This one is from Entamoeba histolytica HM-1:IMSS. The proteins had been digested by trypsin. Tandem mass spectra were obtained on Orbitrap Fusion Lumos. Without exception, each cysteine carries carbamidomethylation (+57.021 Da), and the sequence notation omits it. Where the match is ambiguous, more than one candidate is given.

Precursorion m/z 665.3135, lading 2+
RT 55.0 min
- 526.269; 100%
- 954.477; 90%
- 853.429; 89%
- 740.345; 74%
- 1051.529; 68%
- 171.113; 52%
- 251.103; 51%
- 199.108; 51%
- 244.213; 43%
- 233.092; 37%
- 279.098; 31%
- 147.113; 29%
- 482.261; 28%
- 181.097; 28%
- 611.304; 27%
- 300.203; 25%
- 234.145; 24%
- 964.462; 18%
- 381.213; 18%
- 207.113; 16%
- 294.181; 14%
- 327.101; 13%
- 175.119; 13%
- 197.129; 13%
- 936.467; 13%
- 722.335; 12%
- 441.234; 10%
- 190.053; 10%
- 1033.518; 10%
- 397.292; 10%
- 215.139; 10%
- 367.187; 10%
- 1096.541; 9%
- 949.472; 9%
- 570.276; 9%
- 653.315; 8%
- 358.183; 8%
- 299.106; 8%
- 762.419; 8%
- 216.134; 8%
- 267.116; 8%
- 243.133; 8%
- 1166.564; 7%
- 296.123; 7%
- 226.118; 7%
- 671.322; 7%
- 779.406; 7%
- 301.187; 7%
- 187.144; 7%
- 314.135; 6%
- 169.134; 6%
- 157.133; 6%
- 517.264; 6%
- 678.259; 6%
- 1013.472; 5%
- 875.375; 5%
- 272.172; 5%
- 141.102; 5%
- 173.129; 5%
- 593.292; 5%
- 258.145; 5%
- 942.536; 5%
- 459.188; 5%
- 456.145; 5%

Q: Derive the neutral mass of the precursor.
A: Mass (neutral) 1328.612 Da, computed as (m/z − 1.00728) × 2.

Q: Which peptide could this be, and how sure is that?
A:
#1 YDPTIEETFSK: 0.99

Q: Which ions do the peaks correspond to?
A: 147.113: y1; 171.113: int. PT-CO; 181.097: int. PT-H2O; 187.144: int. TI-CO; 197.129: int. TI-H2O; 199.108: int. PT; 215.139: int. TI; 216.134: y2-H2O; 234.145: y2; 243.133: int. IE; 251.103: a2; 279.098: b2; 296.123: int. DPT-H2O; 314.135: int. DPT; 381.213: y3; 441.234: int. PTIE; 459.188: b4-H2O; 482.261: y4; 517.264: y9-H2O++; 526.269: y9++; 570.276: int. PTIEE; 593.292: y5-H2O; 611.304: y5; 671.322: int. PTIEET; 722.335: y6-H2O; 740.345: y6; 853.429: y7; 936.467: y8-H2O; 954.477: y8; 1033.518: y9-H2O; 1051.529: y9; 1166.564: y10

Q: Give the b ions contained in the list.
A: b2.

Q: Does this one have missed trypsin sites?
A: There are none.